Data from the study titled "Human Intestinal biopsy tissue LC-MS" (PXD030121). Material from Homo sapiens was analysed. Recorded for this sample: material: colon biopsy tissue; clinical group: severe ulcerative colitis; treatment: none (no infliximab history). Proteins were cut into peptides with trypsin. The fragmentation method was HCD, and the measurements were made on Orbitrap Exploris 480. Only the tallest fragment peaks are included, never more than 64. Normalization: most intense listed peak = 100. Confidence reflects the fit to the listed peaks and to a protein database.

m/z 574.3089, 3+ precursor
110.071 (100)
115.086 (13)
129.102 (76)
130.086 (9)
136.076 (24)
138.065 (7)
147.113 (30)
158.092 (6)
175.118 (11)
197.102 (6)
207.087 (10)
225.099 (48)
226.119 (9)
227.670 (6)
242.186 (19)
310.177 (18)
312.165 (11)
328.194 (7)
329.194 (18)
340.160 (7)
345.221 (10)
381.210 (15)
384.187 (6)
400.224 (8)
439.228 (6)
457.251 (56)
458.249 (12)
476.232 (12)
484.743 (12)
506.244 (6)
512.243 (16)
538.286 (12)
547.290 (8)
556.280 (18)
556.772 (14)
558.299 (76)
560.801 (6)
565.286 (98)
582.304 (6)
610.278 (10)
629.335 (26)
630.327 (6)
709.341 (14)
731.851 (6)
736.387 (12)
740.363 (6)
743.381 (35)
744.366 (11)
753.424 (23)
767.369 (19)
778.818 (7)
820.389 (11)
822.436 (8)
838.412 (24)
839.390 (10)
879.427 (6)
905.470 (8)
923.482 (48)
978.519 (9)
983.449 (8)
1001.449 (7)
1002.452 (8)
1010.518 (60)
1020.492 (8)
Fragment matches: 175.118 -> y_1 +R, 329.194 -> y_3 +PG, 400.224 -> y_4 +A, 457.251 -> y_5 +G, 558.299 -> y_6 +T, 629.335 -> y_7 +A, 743.381 -> y_8 +N, 484.743 -> y_10 2+ +PQ, 740.363 -> y_14 2+, 242.186 -> b_2 +KL, 753.424 -> b_6, 978.519 -> b_8 +PQ, 582.304 -> b_10 2+ +NA, 158.092 -> y_1-NH3, 312.165 -> y_3-NH3, 476.232 -> y_10-NH3 2+, 731.851 -> y_14-NH3 2+, 736.387 -> b_6-NH3, 538.286 -> b_9-NH3 2+, 226.119 -> internal GAP, 340.160 -> internal PQN, 512.243 -> internal PK[Carbamyl]NE
Likeliest peptide: KLPK[Carbamyl]NEPQNATGAPGR
Estimated confidence: highly likely, 85%
Formula: C72H121N25O24 | Calculated monoisotopic mass: 1719.9016 Da | Share of listed intensity explained: 32% | Backbone bonds with an ion: 9 of 15 | Source protein: Ras-related protein Rab-5C (RAB5C, P51148) | Residues: 181-196 | Organism: Homo sapiens | Measured neutral mass: 1719.905 Da | Stretches of unproven order: K1-L2, P3-E6, P7-Q8, P14-G15